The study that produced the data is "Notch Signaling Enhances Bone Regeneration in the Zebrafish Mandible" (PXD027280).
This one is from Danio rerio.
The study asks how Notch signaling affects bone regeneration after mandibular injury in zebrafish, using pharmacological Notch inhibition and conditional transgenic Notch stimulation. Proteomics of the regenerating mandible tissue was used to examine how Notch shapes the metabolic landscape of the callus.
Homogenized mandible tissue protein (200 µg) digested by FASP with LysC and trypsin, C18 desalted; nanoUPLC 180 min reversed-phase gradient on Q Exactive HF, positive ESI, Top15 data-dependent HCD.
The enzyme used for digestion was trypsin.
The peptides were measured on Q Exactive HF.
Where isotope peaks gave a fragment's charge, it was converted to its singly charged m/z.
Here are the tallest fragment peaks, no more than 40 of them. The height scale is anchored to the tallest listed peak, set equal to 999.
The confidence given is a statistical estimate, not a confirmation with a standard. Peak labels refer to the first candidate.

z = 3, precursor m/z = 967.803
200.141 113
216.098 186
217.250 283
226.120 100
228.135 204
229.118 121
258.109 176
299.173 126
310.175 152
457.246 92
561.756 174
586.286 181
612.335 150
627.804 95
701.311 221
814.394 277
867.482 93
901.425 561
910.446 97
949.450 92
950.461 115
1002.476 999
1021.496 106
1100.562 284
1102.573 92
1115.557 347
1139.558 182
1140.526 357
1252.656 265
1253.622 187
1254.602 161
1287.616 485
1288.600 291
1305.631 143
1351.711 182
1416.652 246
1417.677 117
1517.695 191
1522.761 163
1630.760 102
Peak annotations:
229.118  int DL
258.109  b2
299.173  int LQG
310.175  y2
457.246  y3
586.286  y4
612.335  b5
701.311  y5
814.394  y6
901.425  y7
1002.476  y8
1115.557  y9
1140.526  b11-H2O
1287.616  y11
1416.652  y12
1517.695  y13
1630.760  y14
Candidate: QELLQGDGETSLLTEGDLTSLDEFYK (prob. 99%)
Calculated mass: 2900.3815 Da; Matched intensity: 56%; Bond coverage: 14 of 25; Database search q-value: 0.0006; From protein: Caprin-1b (caprin1b, Q802U4); Species: Danio rerio; Residues the ladder does not order: Q1-E2, L3-Q5, G6-L12, G16-D17, Y25-K26